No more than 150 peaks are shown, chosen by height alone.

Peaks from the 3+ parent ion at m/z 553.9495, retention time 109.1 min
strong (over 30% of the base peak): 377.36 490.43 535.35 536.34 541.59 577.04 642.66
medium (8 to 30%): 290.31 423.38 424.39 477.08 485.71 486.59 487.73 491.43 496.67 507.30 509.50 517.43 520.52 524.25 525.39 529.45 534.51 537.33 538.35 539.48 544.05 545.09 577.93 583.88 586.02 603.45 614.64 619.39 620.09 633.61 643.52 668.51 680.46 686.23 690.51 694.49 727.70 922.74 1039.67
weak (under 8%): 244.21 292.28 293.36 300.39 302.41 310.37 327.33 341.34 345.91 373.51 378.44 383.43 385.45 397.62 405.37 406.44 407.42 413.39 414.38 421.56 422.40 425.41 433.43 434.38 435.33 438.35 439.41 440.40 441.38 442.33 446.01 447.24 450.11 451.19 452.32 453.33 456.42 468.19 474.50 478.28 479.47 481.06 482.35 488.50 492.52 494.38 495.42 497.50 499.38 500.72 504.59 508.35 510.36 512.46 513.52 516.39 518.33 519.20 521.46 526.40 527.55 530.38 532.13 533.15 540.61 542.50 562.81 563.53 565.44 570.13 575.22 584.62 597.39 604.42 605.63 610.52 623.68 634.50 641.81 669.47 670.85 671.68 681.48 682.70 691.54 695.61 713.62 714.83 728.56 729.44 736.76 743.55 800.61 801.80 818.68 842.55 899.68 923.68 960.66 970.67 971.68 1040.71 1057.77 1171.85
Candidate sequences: {"SPQELLC[Propionamide]GASLISDR": 0.75}
Interpreted peaks: 290.31 [y2+] | 377.36 [y3+] | 490.43 [y4+] | 603.45 [y5+] | 690.51 [y6+] | 668.51 [b6+] | 842.55 [b7+] | 970.67 [b9+] | 485.71 [b9++] | 529.45 [b10++] | 586.02 [b11++] | 642.66 [b12++] | 686.23 [b13++] | 477.08 [b9-H2O++] | 520.52 [b10-H2O++] | 577.04 [b11-H2O++] | 633.61 [b12-H2O++] | 378.44 [y3+ 13C] | 491.43 [y4+ 13C] | 604.42 [y5+ 13C] | 669.47 [b6+ 13C] | 691.54 [y6+ 13C] | 971.68 [b9+ 13C]

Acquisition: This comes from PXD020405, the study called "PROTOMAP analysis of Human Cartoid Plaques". Sampled organism(s): Homo sapiens. Conditions of this sample: material: carotid atherosclerotic plaque tissue; clinical group: carotid atherosclerosis; method: SDS-PAGE in-gel tryptic digest, label-free LC-MS/MS; fraction: gel band 6. The digesting enzyme was trypsin. The method of fragmentation was CID. Low-resolution MS/MS; allow 0.5 m/z on fragment masses.